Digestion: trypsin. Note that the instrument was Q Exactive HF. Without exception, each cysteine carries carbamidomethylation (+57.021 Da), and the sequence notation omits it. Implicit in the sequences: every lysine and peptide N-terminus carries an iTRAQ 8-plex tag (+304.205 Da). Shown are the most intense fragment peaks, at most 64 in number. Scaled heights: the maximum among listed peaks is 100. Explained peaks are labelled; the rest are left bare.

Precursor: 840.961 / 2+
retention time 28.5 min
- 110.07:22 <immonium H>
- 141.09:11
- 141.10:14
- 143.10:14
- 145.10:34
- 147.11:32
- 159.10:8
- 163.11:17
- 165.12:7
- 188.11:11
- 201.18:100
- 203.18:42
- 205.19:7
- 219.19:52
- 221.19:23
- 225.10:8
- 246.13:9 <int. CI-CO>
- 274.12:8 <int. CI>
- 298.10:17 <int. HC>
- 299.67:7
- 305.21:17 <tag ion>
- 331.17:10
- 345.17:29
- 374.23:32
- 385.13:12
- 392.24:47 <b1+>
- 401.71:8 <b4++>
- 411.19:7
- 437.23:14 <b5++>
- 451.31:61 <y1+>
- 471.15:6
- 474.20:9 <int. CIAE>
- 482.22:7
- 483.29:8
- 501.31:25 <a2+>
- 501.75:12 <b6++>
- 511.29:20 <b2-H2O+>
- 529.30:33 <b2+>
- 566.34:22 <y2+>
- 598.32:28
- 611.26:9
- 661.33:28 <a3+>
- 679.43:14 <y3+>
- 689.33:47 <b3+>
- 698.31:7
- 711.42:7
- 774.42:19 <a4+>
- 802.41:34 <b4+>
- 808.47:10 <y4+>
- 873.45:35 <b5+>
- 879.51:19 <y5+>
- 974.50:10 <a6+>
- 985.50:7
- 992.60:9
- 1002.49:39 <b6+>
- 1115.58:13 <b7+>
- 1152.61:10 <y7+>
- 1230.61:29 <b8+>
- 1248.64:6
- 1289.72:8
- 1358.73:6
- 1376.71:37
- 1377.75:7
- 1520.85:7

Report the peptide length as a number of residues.
9 residues in total.

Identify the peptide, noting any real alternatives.
SHCIAEIDK (99%)

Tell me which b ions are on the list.
b1, b2, b3, b4, b5, b6, b7 and b8.

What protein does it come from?
Albumin (B3VHM9), residues 286 to 294 (not unique: other genes encoding it, 1).

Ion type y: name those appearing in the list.
y1, y2, y3, y4, y5 and y7.

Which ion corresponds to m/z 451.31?
m/z 451.31 is y1+: the last residue (K), charge 1+.